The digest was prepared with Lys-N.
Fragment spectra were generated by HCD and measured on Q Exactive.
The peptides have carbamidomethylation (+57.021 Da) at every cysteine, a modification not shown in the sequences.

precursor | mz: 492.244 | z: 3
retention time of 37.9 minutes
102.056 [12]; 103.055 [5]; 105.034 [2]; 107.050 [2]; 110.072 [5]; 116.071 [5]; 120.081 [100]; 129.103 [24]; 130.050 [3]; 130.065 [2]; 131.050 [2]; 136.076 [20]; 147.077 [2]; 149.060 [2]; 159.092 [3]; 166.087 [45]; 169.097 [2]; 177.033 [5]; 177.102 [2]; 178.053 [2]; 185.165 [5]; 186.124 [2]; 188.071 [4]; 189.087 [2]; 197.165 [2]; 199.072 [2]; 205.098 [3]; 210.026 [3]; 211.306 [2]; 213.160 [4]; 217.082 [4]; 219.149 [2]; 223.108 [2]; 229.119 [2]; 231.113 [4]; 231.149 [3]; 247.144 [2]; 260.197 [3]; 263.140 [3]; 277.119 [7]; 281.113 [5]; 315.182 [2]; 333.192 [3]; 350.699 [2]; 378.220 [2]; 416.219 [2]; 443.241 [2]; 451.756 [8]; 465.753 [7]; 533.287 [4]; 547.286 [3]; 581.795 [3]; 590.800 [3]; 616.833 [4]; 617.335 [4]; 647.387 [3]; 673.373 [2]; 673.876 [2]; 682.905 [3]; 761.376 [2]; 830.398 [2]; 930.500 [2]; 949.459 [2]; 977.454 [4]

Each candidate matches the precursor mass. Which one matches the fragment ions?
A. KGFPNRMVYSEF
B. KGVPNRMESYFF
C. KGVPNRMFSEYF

Pick A, KGFPNRMVYSEF. How many b and y ions does each candidate match? 9 for A, 3 for B and 4 for C.

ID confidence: 99%
Labelled peaks:
  166.087 y_1
  186.124 b_2
  333.192 b_3
  350.699 b_6²⁺
  416.219 b_7²⁺
  930.500 b_8
  465.753 b_8²⁺
  547.286 b_9²⁺
  590.800 b_10²⁺
  277.119 y_2-H2O
  169.097 b_2-NH3
  315.182 b_3-H2O
  581.795 b_10-H2O²⁺
  177.102 int. GF-CO
  189.087 int. SE-CO
  199.072 int. SE-H2O
  205.098 int. GF
  217.082 int. SE
  263.140 int. VY
  761.376 int. PNRMVY
  102.056 imm E
  120.081 imm F
  136.076 imm Y